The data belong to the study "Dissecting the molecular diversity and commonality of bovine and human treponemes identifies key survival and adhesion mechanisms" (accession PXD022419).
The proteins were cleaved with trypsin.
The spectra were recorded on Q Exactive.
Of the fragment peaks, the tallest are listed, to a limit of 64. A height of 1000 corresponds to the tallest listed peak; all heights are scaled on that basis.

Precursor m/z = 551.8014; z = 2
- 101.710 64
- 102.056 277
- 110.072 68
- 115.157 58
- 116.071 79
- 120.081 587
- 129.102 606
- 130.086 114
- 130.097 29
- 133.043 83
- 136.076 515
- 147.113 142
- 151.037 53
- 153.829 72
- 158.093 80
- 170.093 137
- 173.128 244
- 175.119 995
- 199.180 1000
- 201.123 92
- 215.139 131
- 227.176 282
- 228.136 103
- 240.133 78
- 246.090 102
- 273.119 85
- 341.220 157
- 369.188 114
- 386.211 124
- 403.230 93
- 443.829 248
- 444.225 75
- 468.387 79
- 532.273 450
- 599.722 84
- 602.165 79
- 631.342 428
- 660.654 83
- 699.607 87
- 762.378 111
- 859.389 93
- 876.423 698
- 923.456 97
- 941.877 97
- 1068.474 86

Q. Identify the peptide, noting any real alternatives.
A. LLNMVEIDR [near certain]

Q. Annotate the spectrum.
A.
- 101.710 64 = none
- 102.056 277 = immonium E
- 110.072 68 = none
- 115.157 58 = none
- 116.071 79 = none
- 120.081 587 = none
- 129.102 606 = none
- 130.086 114 = none
- 130.097 29 = none
- 133.043 83 = none
- 136.076 515 = none
- 147.113 142 = none
- 151.037 53 = none
- 153.829 72 = none
- 158.093 80 = y1-NH3
- 170.093 137 = none
- 173.128 244 = none
- 175.119 995 = y1
- 199.180 1000 = a2
- 201.123 92 = none
- 215.139 131 = none
- 227.176 282 = b2
- 228.136 103 = int LN
- 240.133 78 = none
- 246.090 102 = int NM
- 273.119 85 = y2-NH3
- 341.220 157 = b3
- 369.188 114 = none
- 386.211 124 = none
- 403.230 93 = y3
- 443.829 248 = none
- 444.225 75 = none
- 468.387 79 = none
- 532.273 450 = y4
- 599.722 84 = none
- 602.165 79 = none
- 631.342 428 = y5
- 660.654 83 = none
- 699.607 87 = none
- 762.378 111 = y6
- 859.389 93 = none
- 876.423 698 = y7
- 923.456 97 = none
- 941.877 97 = none
- 1068.474 86 = none

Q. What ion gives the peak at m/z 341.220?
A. m/z 341.220, ion b3, the first 3 residues (LLN), charge 1+.

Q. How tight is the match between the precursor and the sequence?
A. Compared with the calculated m/z (551.7999), the error amounts to +2.7 ppm.